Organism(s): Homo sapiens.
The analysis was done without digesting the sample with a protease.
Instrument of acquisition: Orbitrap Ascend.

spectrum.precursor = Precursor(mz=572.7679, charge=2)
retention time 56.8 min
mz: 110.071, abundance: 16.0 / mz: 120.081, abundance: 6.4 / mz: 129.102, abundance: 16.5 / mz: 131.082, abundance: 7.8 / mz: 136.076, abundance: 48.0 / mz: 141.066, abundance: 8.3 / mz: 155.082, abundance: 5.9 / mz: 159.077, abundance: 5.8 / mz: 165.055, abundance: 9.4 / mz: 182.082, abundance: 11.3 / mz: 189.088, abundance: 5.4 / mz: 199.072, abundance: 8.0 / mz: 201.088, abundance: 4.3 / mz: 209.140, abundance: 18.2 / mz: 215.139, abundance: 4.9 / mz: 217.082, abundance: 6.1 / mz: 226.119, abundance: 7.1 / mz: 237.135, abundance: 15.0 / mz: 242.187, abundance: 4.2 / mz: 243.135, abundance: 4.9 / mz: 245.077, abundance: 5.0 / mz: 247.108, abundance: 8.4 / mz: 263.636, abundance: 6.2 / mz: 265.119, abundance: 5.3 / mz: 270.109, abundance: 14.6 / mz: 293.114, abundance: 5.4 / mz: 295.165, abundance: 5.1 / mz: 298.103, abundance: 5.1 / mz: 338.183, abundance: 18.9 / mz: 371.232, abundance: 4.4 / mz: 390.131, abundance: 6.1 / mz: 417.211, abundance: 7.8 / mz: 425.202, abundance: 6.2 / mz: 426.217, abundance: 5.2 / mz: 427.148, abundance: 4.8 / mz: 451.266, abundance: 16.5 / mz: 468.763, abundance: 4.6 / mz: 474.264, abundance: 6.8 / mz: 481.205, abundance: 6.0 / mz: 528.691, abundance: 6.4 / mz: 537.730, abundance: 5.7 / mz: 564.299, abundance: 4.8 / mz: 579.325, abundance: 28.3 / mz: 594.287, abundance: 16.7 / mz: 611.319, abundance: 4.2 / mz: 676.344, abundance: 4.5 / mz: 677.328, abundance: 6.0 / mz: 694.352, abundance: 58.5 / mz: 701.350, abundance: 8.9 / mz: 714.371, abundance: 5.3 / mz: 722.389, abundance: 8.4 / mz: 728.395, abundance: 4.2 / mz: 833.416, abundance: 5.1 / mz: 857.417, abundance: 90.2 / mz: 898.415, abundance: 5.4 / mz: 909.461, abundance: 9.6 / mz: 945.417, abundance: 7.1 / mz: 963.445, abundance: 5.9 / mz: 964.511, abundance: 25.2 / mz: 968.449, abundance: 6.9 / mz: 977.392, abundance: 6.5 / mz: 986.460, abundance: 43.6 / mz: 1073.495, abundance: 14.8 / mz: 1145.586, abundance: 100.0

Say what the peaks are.
182.08 = y1, 338.18 = y2, 451.27 = y3, 579.33 = y4, 694.35 = y5, 857.42 = y6, 986.46 = y7, 1073.50 = y8, 159.08 = b2, 676.34 = y5-H2O, 677.33 = y5-NH3, 968.45 = y7-H2O, 141.07 = b2-H2O, 270.11 = b3-H2O, 131.08 = a2, 189.09 = int. SE-CO, 199.07 = int. SE-H2O, 217.08 = int. SE, 265.12 = int. EY-CO, 293.11 = int. EY, 136.08 = imm(Y)

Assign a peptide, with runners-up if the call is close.
ASEYDQIRY
Reliability: 99%
Further peaks fit a co-eluting peptide: HVDEIKELY/2 at m/z 573.30, with 237.14 = b2, 295.17 = y2, 481.21 = b4, 594.29 = b5, 722.39 = b6, 909.46 = y7, 964.51 = b8